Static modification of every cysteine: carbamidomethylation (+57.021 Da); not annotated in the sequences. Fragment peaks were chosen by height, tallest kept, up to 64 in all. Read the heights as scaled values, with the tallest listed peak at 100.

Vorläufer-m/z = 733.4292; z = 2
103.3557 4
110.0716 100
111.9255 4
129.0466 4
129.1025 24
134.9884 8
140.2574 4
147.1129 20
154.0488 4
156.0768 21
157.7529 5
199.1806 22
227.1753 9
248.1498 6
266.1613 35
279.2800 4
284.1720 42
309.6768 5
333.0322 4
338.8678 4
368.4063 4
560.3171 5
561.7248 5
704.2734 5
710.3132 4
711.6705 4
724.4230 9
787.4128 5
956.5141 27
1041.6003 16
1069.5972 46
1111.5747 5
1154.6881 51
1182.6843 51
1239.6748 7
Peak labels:
147.1129: y1
284.1720: y2
1239.6748: y11
227.1753: b2
956.5141: b9
1069.5972: b10
1182.6843: b11
129.1025: y1-H2O
266.1613: y2-H2O
199.1806: a2
1041.6003: a10
1154.6881: a11
724.4230: precursor-H2O 2+
110.0716: imm(H)
Best candidate: ILTTEGRNALIHK
Confidence in the match: 90%
Modifications: none; Molecular formula: C64H112N20O19; Calculated monoisotopic mass: 1464.8413 Da; Precursor error: +1.8 ppm; Bond coverage: 5 of 12; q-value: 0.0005; Protein match: ATP-dependent RNA helicase A (Dhx9, O70133); Location: 1014-1026; Organism: Mus musculus; Neutral mass: 1464.844 Da; Stretches of unproven order: T3-A9

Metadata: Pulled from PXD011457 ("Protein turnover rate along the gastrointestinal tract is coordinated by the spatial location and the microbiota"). The biological source of the sample is Mus musculus. Experimental condition: fraction: SAX fraction pH 11. Cleaved with trypsin. Ion dissociation was performed by HCD.